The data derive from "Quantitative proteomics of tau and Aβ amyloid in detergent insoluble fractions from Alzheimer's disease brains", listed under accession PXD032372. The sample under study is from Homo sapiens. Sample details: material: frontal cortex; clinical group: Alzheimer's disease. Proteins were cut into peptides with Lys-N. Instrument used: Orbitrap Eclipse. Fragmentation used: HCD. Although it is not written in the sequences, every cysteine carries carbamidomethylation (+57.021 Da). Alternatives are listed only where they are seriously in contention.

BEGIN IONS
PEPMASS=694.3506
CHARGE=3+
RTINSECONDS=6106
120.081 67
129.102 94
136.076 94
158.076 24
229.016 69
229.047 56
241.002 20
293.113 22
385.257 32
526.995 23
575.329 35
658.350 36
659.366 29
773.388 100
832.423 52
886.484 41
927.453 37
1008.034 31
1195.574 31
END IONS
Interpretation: KEQLGEFYEALDCLRIP [strong]
Modified residues: only the fixed ones | Monoisotopic mass: 2080.0299 Da | Error: +0.0 ppm | Intensity explained: 38% | Backbone bonds with an ion: 3 of 16 | Protein: Alpha-1-acid glycoprotein 1 (ORM1, P02763) | Species: Homo sapiens | Neutral mass: 2080.030 Da | Order not fixed by the main ion series: K1-F7, Y8-A10, L11-L14, R15-P17
Fragment assignments: 136.076 = imm. Y, 120.081 = imm. F, 832.423 = b7, 886.484 = y7, 385.257 = y3, 1195.574 = b10, 293.113 = int. YE